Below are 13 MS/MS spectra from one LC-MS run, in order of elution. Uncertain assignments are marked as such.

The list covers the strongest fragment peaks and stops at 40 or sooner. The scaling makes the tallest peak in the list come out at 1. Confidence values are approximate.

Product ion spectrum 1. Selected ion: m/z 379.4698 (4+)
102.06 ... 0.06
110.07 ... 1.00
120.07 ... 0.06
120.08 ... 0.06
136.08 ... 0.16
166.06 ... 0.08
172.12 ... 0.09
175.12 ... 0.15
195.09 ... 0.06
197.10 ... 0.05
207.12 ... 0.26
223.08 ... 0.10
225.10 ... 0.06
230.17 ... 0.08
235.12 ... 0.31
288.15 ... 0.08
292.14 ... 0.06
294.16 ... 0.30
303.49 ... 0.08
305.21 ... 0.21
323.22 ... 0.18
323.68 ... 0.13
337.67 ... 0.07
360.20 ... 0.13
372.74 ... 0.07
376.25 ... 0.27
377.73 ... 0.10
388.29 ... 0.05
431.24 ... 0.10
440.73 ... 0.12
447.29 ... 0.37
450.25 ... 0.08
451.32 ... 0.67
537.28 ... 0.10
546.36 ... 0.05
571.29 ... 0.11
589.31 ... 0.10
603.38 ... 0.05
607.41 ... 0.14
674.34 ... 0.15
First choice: no confident match
Neutral mass: 1513.850 Da

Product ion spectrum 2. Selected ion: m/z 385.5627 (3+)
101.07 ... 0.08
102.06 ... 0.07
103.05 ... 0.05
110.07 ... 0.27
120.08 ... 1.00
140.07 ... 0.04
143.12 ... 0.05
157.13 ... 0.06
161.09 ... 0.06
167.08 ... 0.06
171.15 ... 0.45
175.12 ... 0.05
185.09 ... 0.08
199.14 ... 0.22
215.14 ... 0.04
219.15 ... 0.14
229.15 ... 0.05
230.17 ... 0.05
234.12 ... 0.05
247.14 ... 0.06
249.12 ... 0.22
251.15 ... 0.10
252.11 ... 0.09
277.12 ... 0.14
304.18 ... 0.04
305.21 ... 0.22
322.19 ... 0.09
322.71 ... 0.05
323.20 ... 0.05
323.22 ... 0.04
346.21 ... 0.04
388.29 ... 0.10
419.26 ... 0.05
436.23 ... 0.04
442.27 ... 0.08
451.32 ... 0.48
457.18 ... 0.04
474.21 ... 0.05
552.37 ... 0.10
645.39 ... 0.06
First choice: VVFEQTK(+304.21)
Reliability: probable
Competing matches: none
PTMs: a TMTpro tag on K7 | Chemical formula: C47[13C]7H88N10[15N]2O15 | Precursor error: -0.4 ppm | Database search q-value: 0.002 | Neutral mass: 1153.666 Da
Fragment ions:
imm. Q	101.07
imm. E	102.06
imm. F	120.08
a2	171.15
b2	199.14
int VF-CO	219.15
int VF	247.14
int FE-CO	249.12
int FE	277.12
intact tag	305.21
b3	346.21
y1	451.32
y2	552.37

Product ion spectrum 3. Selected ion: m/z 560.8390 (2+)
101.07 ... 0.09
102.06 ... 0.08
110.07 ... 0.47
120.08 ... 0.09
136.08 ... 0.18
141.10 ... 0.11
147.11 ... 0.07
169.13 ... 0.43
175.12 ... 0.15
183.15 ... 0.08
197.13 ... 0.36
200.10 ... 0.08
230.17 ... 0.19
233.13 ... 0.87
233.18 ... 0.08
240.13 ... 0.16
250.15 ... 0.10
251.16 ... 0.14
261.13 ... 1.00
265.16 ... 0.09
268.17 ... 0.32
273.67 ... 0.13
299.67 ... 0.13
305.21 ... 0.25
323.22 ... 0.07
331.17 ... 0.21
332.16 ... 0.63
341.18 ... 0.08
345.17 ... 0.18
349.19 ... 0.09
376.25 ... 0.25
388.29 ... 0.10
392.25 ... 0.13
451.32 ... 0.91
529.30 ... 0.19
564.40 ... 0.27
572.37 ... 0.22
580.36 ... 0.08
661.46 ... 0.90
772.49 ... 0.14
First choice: M(+15.99)LAQPLK(+304.21)
Reliability: confident
Competing matches: none
PTMs: oxidation on M1 and a TMTpro tag on K7 | Chemical formula: C44[13C]7H90N10[15N]2O13S | Precursor error: -1.1 ppm | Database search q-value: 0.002 | Neutral mass: 1119.663 Da
Fragment ions:
imm. Q	101.07
b2-CH4SO	197.13
int AQ	200.10
a2	233.13
b2	261.13
b3-CH4SO	268.17
intact tag	305.21
b3	332.16
y1	451.32
y2	564.40
y3	661.46
y4-NH3	772.49

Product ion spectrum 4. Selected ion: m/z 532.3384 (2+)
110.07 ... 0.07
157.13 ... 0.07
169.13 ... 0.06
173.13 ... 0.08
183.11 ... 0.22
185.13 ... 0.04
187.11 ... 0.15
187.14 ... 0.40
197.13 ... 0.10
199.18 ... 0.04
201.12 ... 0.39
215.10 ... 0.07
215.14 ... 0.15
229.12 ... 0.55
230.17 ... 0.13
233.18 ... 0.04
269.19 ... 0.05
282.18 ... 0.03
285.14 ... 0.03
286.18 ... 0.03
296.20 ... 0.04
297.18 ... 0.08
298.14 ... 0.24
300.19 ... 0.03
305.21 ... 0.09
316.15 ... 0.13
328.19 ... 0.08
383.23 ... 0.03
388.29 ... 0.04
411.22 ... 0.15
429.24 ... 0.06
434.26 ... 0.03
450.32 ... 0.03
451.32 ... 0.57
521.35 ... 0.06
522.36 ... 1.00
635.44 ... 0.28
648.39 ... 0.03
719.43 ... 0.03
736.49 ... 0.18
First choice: LDVTLAK(+304.21)
Reliability: confident
Competing matches: none
PTMs: a TMTpro tag on K7 | Chemical formula: C42[13C]7H87N9[15N]2O14 | Precursor error: +1.2 ppm | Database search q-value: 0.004 | Neutral mass: 1062.662 Da
Fragment ions:
int LA-CO	157.13
int LA	185.13
int DV-CO	187.11
int TL-CO	187.14
int TL-H2O	197.13
a2	201.12
int DV	215.10
int TL	215.14
b2	229.12
int TLA	286.18
int DVT-H2O	298.14
a3	300.19
intact tag	305.21
int DVT	316.15
b3	328.19
b4-H2O	411.22
b4	429.24
y1	451.32
y2	522.36
y3	635.44
y4	736.49

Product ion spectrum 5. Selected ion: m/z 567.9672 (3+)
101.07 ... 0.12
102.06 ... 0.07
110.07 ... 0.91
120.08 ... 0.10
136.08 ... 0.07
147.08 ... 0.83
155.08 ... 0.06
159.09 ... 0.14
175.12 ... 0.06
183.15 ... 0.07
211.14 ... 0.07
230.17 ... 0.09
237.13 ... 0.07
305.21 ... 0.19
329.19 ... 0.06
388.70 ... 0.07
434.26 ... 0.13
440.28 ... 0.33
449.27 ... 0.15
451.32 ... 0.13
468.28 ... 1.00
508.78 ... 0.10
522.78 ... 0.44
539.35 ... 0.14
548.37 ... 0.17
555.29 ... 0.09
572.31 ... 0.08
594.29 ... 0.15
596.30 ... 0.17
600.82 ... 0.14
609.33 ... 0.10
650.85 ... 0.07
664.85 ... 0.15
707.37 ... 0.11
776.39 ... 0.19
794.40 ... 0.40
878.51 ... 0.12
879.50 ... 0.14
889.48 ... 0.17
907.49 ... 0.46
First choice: (+304.21)-EC(+57.02)ISIHVGQAGVQ
Reliability: confident
Competing matches: none
PTMs: a TMTpro tag on the N-terminus and carbamidomethylation on C2 | Chemical formula: C66[13C]7H121N19[15N]2O23S | Precursor error: -2.5 ppm | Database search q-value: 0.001 | Neutral mass: 1700.880 Da | Peptide ends: one end was not made by the enzyme
Fragment ions:
imm. Q	101.07
imm. E	102.06
imm. H	110.07
y1	147.08
int HV	237.13
intact tag	305.21
b1	434.26
b6++	522.78
b7++	572.31
b2	594.29
b8++	600.82
b9++	664.85
b3	707.37
b4-H2O	776.39
b4	794.40
b5-H2O	889.48
b5	907.49

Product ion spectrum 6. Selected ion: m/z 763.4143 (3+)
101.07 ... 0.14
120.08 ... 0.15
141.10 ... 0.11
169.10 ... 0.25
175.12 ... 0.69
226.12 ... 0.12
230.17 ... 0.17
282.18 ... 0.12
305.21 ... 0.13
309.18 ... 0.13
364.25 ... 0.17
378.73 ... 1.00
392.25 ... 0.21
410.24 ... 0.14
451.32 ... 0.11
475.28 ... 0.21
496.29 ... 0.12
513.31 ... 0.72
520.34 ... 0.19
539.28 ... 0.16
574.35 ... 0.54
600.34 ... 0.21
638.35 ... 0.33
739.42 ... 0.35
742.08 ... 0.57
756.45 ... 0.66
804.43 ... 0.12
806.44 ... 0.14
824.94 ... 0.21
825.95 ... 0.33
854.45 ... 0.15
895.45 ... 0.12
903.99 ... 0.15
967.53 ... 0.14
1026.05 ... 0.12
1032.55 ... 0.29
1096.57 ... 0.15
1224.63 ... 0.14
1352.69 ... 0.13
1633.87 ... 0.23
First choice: (+304.21)-SM(+15.99)VPALQQELDSRPQLR
Reliability: probable
Competing matches: none
PTMs: a TMTpro tag on the N-terminus and oxidation on M2 | Chemical formula: C91[13C]7H167N27[15N]2O31S | Precursor error: -3.0 ppm | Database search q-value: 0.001 | Neutral mass: 2287.221 Da | Peptide ends: one end was not made by the enzyme
Fragment ions:
imm. Q	101.07
int PA-CO	141.10
int PA	169.10
y1	175.12
int PQ	226.12
int PAL	282.18
intact tag	305.21
a1	364.25
y6++	378.73
b1	392.25
int PALQ	410.24
b2-CH4SO	475.28
y4-NH3	496.29
y4	513.31
b2	539.28
b3-CH4SO	574.35
b3	638.35
y6-NH3	739.42
precursor-CH4SO+++	742.08
y6	756.45
b5	806.44
y14++	825.95
y7-NH3	854.45
y8-NH3	967.53
y9-NH3	1096.57
y10-NH3	1224.63
y11-NH3	1352.69
y14-NH3	1633.87

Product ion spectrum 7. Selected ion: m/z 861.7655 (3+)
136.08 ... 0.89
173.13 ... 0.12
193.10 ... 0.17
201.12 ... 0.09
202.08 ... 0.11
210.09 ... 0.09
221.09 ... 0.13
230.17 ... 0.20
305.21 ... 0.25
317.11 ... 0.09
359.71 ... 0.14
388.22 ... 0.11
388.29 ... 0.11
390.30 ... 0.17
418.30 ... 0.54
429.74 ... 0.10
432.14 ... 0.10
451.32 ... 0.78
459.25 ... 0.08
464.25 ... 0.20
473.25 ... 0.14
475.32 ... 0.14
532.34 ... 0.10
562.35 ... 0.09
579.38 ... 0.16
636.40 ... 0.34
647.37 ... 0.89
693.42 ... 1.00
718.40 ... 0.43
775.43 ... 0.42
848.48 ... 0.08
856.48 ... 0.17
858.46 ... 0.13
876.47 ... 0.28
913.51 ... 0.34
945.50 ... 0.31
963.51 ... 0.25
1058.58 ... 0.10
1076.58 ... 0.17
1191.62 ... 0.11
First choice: (+304.21)-IGGDAGTSLNSN(+0.98)DYGYGGQK(+304.21)
Reliability: possible
Competing matches: (+304.21)-IGGDAGTSLN(+0.98)SNDYGYGGQK(+304.21), unlikely
Neutral mass: 2582.275 Da
Fragment ions (first sequence):
imm. Y	136.08
int SL-CO	173.13
int YG-CO	193.10
int SL	201.12
int NS	202.08
int YG	221.09
intact tag	305.21
int NSN(+0.98)	317.11
a1	390.30
b1	418.30
int NSN(+0.98)D	432.14
y1	451.32
b2	475.32
b3	532.34
y2-NH3	562.35
y2	579.38
y3	636.40
b4	647.37
y4	693.42
b5	718.40
b6	775.43
a7	848.48
y5	856.48
b7-H2O	858.46
b7	876.47
y6	913.51
b8-H2O	945.50
b8	963.51
b9-H2O	1058.58
b9	1076.58

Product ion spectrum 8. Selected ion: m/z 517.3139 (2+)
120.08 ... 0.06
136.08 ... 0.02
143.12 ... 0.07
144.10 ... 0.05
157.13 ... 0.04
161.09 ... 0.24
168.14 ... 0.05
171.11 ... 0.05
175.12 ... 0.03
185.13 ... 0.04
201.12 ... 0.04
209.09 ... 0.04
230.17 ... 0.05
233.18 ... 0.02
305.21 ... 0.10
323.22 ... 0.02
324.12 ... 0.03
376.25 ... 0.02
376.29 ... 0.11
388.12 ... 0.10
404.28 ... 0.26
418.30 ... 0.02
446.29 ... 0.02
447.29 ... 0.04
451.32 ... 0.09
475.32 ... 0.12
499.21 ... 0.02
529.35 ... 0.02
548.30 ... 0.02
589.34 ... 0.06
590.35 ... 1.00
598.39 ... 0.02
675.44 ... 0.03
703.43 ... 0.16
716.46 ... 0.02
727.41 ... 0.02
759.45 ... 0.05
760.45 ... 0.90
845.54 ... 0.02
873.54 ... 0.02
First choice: (+304.21)-VADIGLAA
Reliability: confident
Competing matches: none
PTMs: a TMTpro tag on the N-terminus | Chemical formula: C40[13C]7H81N9[15N]2O14 | Precursor error: -0.7 ppm | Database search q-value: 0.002 | Neutral mass: 1032.613 Da | Peptide ends: one end was not made by the enzyme
Fragment ions:
int IG-CO	143.12
int LA-CO	157.13
y2	161.09
int IG	171.11
int LA	185.13
intact tag	305.21
a1	376.29
b1	404.28
b2	475.32
b3	590.35
a4	675.44
b4	703.43
b5	760.45
a6	845.54
b6	873.54

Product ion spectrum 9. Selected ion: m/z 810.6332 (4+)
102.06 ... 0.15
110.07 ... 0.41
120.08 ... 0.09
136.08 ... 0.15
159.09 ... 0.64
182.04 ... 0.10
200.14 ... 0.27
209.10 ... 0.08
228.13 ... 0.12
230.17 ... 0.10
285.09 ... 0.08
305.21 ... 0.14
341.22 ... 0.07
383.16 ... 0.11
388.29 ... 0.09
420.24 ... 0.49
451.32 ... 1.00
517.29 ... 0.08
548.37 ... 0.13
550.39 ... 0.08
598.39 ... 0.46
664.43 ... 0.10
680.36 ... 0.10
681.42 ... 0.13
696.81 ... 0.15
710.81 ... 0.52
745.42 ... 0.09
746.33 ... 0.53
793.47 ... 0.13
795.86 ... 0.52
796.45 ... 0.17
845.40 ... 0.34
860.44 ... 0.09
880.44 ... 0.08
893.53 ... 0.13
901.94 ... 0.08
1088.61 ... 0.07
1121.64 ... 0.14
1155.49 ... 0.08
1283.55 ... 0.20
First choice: (+304.21)-DPYEAC(+57.02)DGAHAVVIC(+57.02)TEWDM(+15.99)FK(+304.21) as its M+1 isotope
Reliability: confident
Competing matches: none
PTMs: a TMTpro tag on the N-terminus, carbamidomethylation on C6, carbamidomethylation on C15, oxidation on M20 and a TMTpro tag on K22 | Chemical formula: C130[13C]14H214N30[15N]4O44S3 | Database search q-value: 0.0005 | Neutral mass: 3238.504 Da (M+1 peak)
Fragment ions:
imm. E	102.06
imm. H	110.07
imm. F	120.08
imm. Y	136.08
imm. W	159.09
int AH	209.10
intact tag	305.21
b1	420.24
y1	451.32
b2	517.29
y2	598.39
b3	680.36
y3-CH4SO	681.42
b10++	710.81
y3	745.42
b11++	746.33
b12++	795.86
y4-CH4SO	796.45
b13++	845.40
b5	880.44
b14++	901.94
b7	1155.49
b9	1283.55

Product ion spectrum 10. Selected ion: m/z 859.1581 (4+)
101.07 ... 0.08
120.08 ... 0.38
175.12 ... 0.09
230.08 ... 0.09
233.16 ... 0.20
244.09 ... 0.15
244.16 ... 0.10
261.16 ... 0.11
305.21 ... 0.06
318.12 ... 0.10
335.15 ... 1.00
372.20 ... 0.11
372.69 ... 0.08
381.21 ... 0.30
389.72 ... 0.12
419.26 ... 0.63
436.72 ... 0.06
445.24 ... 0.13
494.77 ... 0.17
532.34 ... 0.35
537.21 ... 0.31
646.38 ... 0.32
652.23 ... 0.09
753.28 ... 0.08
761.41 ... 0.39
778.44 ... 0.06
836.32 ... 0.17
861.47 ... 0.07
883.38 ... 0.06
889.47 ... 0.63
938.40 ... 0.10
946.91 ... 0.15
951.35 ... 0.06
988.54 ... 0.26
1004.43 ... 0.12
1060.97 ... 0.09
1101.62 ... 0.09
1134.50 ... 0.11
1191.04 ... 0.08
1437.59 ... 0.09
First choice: (+304.21)-NLNDQVLFIDQGNRPLFEDM(+15.99)TDSDC(+57.02)R as its M+1 isotope
Reliability: probable
Competing matches: none
PTMs: a TMTpro tag on the N-terminus, oxidation on M20 and carbamidomethylation on C25 | Chemical formula: C138[13C]7H227N39[15N]2O51S2 | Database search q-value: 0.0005 | Neutral mass: 3432.603 Da (M+1 peak)
Fragment ions:
imm. Q	101.07
imm. F	120.08
y1	175.12
int ND	230.08
int LF-CO	233.16
int DQ	244.09
int LF	261.16
intact tag	305.21
y2-NH3	318.12
y2	335.15
b1	419.26
b2	532.34
y4	537.21
b3	646.38
y5	652.23
y6	753.28
b4	761.41
y7-CH4SO	836.32
a5	861.47
b5	889.47
y8-CH4SO	951.35
b6	988.54
b7	1101.62
y12-CH4SO	1437.59

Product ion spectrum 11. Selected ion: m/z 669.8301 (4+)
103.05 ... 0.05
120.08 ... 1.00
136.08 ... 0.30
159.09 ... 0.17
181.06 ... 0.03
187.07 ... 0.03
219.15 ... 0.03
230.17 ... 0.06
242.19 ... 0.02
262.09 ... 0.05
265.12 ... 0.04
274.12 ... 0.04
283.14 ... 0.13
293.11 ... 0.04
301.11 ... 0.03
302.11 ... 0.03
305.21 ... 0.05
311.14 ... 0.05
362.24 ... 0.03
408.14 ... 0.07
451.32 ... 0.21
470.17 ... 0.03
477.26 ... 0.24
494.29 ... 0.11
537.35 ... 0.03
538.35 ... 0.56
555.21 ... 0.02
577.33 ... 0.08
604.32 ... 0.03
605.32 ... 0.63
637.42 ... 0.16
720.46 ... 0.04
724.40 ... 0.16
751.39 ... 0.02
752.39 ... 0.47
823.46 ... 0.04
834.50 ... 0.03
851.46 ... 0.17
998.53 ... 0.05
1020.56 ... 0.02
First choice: (+304.21)-GDQFVFYEDWGENM(+15.99)VSK(+304.21) as its M+1 isotope
Reliability: likely
Competing matches: (+304.21)-GDQFVFYEDW(+15.99)GENMVSK(+304.21) as its M+1 isotope, unlikely
Neutral mass: 2675.291 Da (M+1 peak)
Fragment ions (first sequence):
imm. F	120.08
imm. Y	136.08
imm. W	159.09
int GE	187.07
int NM(+15.99)	262.09
int YE-CO	265.12
int DW-CO	274.12
int FY-CO	283.14
int YE	293.11
int GEN	301.11
int DW	302.11
intact tag	305.21
int FY	311.14
b1	362.24
int YED	408.14
y1	451.32
b2	477.26
y2	538.35
int FYED	555.21
a3	577.33
b3	605.32
y3	637.42
y4-CH4SO	720.46
a4	724.40
b4	752.39
a5	823.46
y5-CH4SO	834.50
b5	851.46
b6	998.53
y7-CH4SO	1020.56

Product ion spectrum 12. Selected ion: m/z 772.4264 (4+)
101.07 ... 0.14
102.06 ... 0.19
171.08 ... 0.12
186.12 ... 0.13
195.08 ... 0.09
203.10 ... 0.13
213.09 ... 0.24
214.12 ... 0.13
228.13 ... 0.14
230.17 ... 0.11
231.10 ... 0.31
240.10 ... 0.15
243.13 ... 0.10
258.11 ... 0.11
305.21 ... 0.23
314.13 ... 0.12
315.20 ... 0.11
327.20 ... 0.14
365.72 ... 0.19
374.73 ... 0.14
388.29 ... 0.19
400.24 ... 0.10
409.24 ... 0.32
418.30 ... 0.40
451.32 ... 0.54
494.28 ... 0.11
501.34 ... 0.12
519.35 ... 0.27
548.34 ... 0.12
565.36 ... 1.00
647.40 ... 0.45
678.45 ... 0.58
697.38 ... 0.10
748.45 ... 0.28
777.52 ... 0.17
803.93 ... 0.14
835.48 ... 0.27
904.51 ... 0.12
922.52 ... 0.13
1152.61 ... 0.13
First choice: (+304.21)-LTQTSSTEQLNVLETETEVLNK(+304.21) as its M+1 isotope
Reliability: confident
Competing matches: none
PTMs: a TMTpro tag on the N-terminus and a TMTpro tag on K22 | Chemical formula: C120[13C]14H227N29[15N]4O48 | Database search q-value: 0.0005 | Neutral mass: 3085.676 Da (M+1 peak)
Fragment ions:
imm. Q	101.07
imm. E	102.06
int NV-CO	186.12
int TE-CO	203.10
int TE-H2O	213.09
int NV	214.12
int LN	228.13
int TE	231.10
int EQ-H2O	240.10
int LE	243.13
int EQ	258.11
intact tag	305.21
int LNV	327.20
b1	418.30
y1	451.32
b2-H2O	501.34
b2	519.35
y2-NH3	548.34
y2	565.36
b3	647.40
y3	678.45
b4	748.45
y4	777.52
b5	835.48
b6-H2O	904.51
b6	922.52
b8	1152.61

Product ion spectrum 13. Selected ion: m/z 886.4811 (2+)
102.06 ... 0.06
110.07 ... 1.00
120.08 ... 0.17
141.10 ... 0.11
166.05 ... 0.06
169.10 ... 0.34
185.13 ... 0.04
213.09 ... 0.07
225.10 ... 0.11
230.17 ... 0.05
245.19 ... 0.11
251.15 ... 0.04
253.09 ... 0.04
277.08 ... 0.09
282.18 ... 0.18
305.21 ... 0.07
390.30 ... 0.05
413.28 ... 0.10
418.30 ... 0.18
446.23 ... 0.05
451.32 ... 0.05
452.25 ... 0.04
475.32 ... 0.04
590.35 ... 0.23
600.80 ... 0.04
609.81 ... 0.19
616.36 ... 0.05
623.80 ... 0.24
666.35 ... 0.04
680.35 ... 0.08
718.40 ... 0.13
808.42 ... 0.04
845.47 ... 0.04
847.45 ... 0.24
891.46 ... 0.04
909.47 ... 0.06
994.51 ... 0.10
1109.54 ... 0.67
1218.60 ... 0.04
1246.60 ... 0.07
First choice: (+304.21)-IGDQEFDHLPALL
Reliability: confident
Competing matches: none
PTMs: a TMTpro tag on the N-terminus | Chemical formula: C75[13C]7H127N17[15N]2O24 | Precursor error: -0.0 ppm | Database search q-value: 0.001 | Neutral mass: 1770.948 Da | Peptide ends: one end was not made by the enzyme
Fragment ions:
imm. E	102.06
imm. H	110.07
imm. F	120.08
int PA-CO	141.10
int PA	169.10
int AL	185.13
int DH-CO	225.10
y2	245.19
int HL	251.15
int DH	253.09
int LPA	282.18
intact tag	305.21
a1	390.30
y4	413.28
b1	418.30
b2	475.32
b3	590.35
b8++	623.80
b4	718.40
b5	847.45
b6	994.51
b7	1109.54
a8	1218.60
b8	1246.60

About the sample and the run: This one is from Homo sapiens. Cleavage enzyme: trypsin. Spectra were recorded on Q Exactive using HCD fragmentation.